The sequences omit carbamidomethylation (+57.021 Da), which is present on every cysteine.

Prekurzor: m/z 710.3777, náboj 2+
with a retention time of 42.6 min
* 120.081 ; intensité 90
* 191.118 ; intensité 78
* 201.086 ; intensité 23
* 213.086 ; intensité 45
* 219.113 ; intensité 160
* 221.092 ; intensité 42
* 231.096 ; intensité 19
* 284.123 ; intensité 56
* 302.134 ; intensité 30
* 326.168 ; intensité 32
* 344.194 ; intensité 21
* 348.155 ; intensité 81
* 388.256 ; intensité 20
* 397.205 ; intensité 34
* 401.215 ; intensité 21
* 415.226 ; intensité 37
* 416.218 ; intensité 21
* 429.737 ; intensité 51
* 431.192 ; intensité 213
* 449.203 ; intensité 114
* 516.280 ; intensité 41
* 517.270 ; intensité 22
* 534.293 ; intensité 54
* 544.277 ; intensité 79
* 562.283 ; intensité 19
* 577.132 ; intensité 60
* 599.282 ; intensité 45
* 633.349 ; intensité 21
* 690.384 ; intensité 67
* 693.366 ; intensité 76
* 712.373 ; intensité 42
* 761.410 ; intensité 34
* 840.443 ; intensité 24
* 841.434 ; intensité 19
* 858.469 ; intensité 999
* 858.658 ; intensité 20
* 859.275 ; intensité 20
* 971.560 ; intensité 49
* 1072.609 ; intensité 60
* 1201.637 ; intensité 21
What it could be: {"FAETIPAGSSAQLK": 0.99}
Modifications: none; Molecular formula: C63H102N16O21; Precursor error: +0.2 ppm; Bond coverage: 8 of 13; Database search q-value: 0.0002; Protein match: Aminopeptidase (AO090023000645, Q2UGZ9); Measured neutral mass: 1418.741 Da
Peak identities:
- 120.081: imm. F
- 191.118: a2
- 201.086: int. AE
- 213.086: int. ET-18
- 219.113: b2
- 231.096: int. ET
- 284.123: int. AET-18
- 302.134: int. AET
- 348.155: b3
- 388.256: y3
- 429.737: y9^2
- 431.192: b4-18
- 449.203: b4
- 534.293: a5
- 544.277: b5-18
- 562.283: b5
- 633.349: y6
- 690.384: y7
- 712.373: b7-18
- 761.410: y8
- 840.443: y9-18
- 841.434: y9-17
- 858.469: y9
- 971.560: y10
- 1072.609: y11
- 1201.637: y12

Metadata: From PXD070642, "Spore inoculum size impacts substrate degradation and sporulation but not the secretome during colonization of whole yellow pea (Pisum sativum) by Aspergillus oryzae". The study covers Lathyrus oleraceus and Aspergillus oryzae RIB40. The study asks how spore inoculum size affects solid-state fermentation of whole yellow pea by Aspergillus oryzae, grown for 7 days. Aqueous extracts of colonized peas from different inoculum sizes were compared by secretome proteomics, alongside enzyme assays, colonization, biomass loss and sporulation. Conditions of this sample: material: aqueous extract of colonized pea; time: 7 days; medium: whole yellow pea (solid-state fermentation). Peptides were produced with trypsin as the protease. These spectra were measured on Orbitrap Exploris 480.